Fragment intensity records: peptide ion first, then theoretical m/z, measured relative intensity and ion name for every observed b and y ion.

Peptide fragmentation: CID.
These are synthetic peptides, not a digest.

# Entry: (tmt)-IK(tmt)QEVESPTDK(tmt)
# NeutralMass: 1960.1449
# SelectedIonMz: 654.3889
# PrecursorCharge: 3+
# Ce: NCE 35
593.366|1000 b_6^2+
479.310|950 b_4^2+
376.276|740 y_1
636.882|740 b_7^2+
689.403|690 y_4
793.445|630 b_10^2+
776.435|480 y_5
528.845|450 b_5^2+
905.478|240 y_6
592.350|170 y_3
809.956|170 y_10^2+
491.303|160 y_2
1004.546|160 y_7
414.789|140 b_3^2+
735.932|130 b_9^2+
345.205|100 y_4^2+
1185.724|90 b_6
350.760|80 b_2^2+
343.254|60 b_1
1272.756|60 b_7
957.613|50 b_4
700.512|40 b_2
1056.682|40 b_5
388.721|30 y_5^2+
685.408|30 b_8^2+
828.571|30 b_3
1133.589|30 y_8
567.298|20 y_8^2+
631.327|20 y_9^2+
1261.647|10 y_9

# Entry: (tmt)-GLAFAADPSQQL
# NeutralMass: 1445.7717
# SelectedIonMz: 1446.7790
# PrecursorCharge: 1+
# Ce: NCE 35
875.482|1000 b_7
689.418|120 b_5
618.381|110 b_4
760.456|110 b_6
1315.684|110 b_11
1187.626|60 b_10
471.313|50 b_3
572.304|20 y_5
1059.567|20 b_9

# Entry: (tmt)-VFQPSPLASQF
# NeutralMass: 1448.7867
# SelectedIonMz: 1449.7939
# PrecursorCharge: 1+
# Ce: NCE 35
604.366|1000 b_3
1069.624|1000 b_8
1284.715|940 b_10
788.450|720 b_5
998.587|670 b_7
846.436|610 y_8
1156.656|550 b_9
662.351|320 y_6
476.307|190 b_2
1121.563|150 y_10
701.418|70 b_4
974.494|70 y_9
749.383|20 y_7
885.503|20 b_6

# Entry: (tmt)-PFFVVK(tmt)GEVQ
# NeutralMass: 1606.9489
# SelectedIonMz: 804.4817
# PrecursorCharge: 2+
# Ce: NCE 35
681.913|1000 b_8^2+
731.447|510 b_9^2+
617.392|500 b_7^2+
588.881|180 b_6^2+
720.428|150 b_4
888.535|130 y_6
621.360|120 b_3
789.467|120 y_5
987.604|100 y_7
1134.672|70 y_8
474.291|60 b_2
819.497|60 b_5
1362.819|40 b_8
567.840|20 y_8^2+
641.374|20 y_9^2+
1233.776|20 b_7
1281.740|20 y_9
1176.755|10 b_6

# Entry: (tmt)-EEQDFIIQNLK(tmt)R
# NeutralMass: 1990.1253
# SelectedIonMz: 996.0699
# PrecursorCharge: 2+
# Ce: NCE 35
731.341|1000 b_4
1260.799|920 y_8
878.409|370 b_5
816.967|350 y_11^2+
630.903|300 y_8^2+
887.562|300 y_5
1104.578|220 b_7
909.014|200 b_11^2+
1000.646|180 y_6
1113.731|180 y_7
1817.021|180 b_11
616.314|170 b_3
752.446|140 y_10^2+
1503.885|140 y_10
1375.826|130 y_9
488.255|120 b_2
1232.636|120 b_8
759.504|100 y_4
1632.927|90 y_11
1346.679|80 b_9
359.213|70 b_1
645.461|70 y_3
1459.763|60 b_10
532.377|30 y_2
557.369|30 y_7^2+

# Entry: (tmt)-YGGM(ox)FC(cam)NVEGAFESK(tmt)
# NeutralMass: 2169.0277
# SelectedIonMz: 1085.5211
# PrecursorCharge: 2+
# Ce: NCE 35
867.477|1000 y_6
463.308|500 y_2
996.520|500 y_7
739.419|250 y_4
1303.565|250 b_9
1369.662|250 y_10

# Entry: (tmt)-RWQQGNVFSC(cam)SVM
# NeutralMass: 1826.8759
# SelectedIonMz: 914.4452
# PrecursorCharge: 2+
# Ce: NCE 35
790.385|1000 b_11^2+
839.920|676 b_12^2+
746.870|378 b_10^2+
1098.601|216 b_7
666.854|189 b_9^2+
885.489|189 b_5
1245.669|189 b_8
623.338|135 b_8^2+
700.409|135 b_3
828.468|135 b_4
549.804|108 b_7^2+
1332.701|108 b_9
500.270|81 b_6^2+
829.358|81 y_7
999.532|81 b_6
386.271|54 b_1
1000.423|54 y_9
572.351|27 b_2

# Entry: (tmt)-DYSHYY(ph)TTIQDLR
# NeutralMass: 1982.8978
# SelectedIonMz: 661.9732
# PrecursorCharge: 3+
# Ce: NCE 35
848.858|1000 b_11^2+
288.203|480 y_2
569.726|300 b_6^2+
732.351|260 b_4
626.784|210 y_9^2+
846.468|170 y_7
644.373|160 y_5
595.292|110 b_3
1089.498|110 y_8
366.679|100 b_4^2+
448.211|100 b_5^2+
531.289|100 y_4
791.345|100 b_10^2+
745.420|90 y_6
620.250|70 b_7^2+
345.197|60 b_1
695.314|50 y_10^2+
727.316|50 b_9^2+
895.415|50 b_5
508.260|40 b_2
670.773|40 b_8^2+
820.361|40 y_12^2+
403.230|30 y_3
1138.444|30 b_6
1252.561|30 y_9
905.400|20 b_12^2+
423.738|10 y_7^2+
545.252|10 y_8^2+

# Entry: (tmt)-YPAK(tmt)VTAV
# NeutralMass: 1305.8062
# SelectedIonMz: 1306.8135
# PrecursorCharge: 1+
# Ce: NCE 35
914.587|1000 y_7
918.581|590 b_4
1017.650|570 b_5
1189.734|470 b_7
1118.697|310 b_6
746.497|60 y_5
393.234|20 b_1
561.323|20 b_3
817.534|10 y_6

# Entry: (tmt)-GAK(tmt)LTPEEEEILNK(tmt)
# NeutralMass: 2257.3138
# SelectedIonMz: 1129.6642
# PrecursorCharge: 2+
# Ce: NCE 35
716.487|1000 y_4
603.403|690 y_3
1543.842|680 y_11
1542.842|430 b_10
715.487|420 b_3
490.319|400 y_2
376.276|240 y_1
929.618|180 b_5
1655.926|140 b_11
828.571|130 b_4
942.030|120 b_13^2+
772.424|90 y_11^2+
885.008|80 b_12^2+
974.572|80 y_6
1103.615|80 y_7
1883.053|80 b_13
771.924|60 b_10^2+
986.572|60 y_13^2+
1769.010|40 b_12
951.053|30 y_12^2+
1026.671|30 b_6
578.361|20 b_7^2+
642.882|20 b_8^2+
707.403|20 b_9^2+
845.529|20 y_5
1232.657|20 y_8
1329.710|20 y_9
1413.799|20 b_9
1901.100|10 y_12

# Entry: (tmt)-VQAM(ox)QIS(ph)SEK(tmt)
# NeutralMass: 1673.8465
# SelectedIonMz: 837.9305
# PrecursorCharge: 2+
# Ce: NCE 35
592.350|1000 y_3
376.276|720 y_1
759.349|600 y_4
916.512|470 b_6
803.428|460 b_5
457.297|330 b_2
528.334|270 b_3
329.239|230 b_1
675.370|220 b_4
505.318|210 y_2
1299.585|180 b_9
673.815|130 y_9^2+
1218.564|110 y_8
500.749|100 y_6^2+
1147.527|100 y_7
872.433|90 y_5
1000.491|90 y_6
574.267|80 y_7^2+
1083.511|70 b_7
1170.543|60 b_8
609.786|50 y_8^2+
1346.622|20 y_9

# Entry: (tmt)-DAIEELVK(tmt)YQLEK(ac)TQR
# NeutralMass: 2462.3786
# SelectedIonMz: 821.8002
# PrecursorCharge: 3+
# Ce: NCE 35
1060.102|1000 y_15^2+
945.535|990 b_12^2+
881.014|770 b_11^2+
787.404|680 b_5
1107.579|600 y_8
678.911|550 b_8^2+
838.998|550 y_11^2+
968.041|480 y_13^2+
1145.141|480 b_15^2+
345.197|470 b_1
574.331|460 y_4
999.556|420 b_7
944.516|390 y_7
903.520|380 y_12^2+
658.361|370 b_4
760.442|370 b_9^2+
900.488|350 b_6
732.922|330 y_9^2+
1030.588|330 b_13^2+
782.456|310 y_10^2+
1024.583|300 y_14^2+
824.472|290 b_10^2+
816.457|250 y_6
416.234|230 b_2
529.318|230 b_3
703.373|220 y_5
404.225|130 y_3
1081.111|50 b_14^2+
1519.877|50 b_9
1676.990|40 y_11
1464.837|30 y_9
1563.906|30 y_10
352.190|20 y_5^2+
408.732|20 y_6^2+
472.762|20 y_7^2+
1356.814|20 b_8
303.178|10 y_2